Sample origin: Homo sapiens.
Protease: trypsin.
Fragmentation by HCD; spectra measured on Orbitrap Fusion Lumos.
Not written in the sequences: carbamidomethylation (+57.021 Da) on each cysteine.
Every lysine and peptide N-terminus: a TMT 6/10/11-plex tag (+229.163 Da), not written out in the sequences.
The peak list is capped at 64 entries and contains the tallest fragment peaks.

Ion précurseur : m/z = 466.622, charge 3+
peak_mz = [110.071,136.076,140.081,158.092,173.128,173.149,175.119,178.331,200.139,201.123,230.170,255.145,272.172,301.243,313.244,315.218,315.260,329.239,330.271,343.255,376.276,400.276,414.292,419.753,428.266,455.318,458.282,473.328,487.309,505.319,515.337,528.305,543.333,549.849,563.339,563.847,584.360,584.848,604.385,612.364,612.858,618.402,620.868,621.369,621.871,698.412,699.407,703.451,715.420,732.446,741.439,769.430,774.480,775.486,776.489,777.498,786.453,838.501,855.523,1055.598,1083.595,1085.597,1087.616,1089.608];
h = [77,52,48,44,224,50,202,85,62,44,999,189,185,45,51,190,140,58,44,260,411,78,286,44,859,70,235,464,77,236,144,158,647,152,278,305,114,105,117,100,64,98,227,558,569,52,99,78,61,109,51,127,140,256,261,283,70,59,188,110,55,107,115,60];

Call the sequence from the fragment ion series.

Precursor record: m/z 466.622 | charge 3+ | neutral mass 1396.844 Da.

The y ions, taken from the C-terminus, build up from water plus a proton (19.018):
y1 175.119: +156.101 = R
y2 272.172: +97.053 = P
y ion 855.523: +583.351 = residues left unassigned
y ion 1055.598: +200.075 = possibly A + E (order not shown)
From the last y ion to the intact peptide (MH+): 342.25 = L/I with the terminal +229.16

The b ions, taken from the N-terminus, build up from a proton (1.007):
b1 343.255: +342.248 = L/I with the terminal +229.16
b2 414.292: +71.037 = A
b3 543.333: +129.041 = E
b5 769.430: +226.097 = possibly E + P (order not shown)
Final b -> MH+ less water: 610.41 = residues left unassigned

b 769.430 plus y 272.172 differs from the neutral mass plus two protons by 357.26 = K(+229.16)

What the steps support is LAE<226.097>KPR; they leave the rest open. I and L are not distinguished.

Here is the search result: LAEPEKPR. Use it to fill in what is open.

The gap of 226.097 is PE, calculated 226.095.
Its calculated mass is 1396.844 Da, and the precursor gives 1396.844.

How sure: confident, 99%
Labelled peaks:
158.09: y1-NH3
175.12: y1
230.17: tag ion
255.15: y2-NH3
272.17: y2
315.22: y3++
315.26: a1
343.26: b1
414.29: b2
419.75: y5-NH3++
428.27: y5++
515.34: a3
528.31: y7++
543.33: b3
563.85: b6++
584.36: PEK internal
741.44: y4-NH3
769.43: b5
838.50: y5-NH3
855.52: y5
1055.60: y7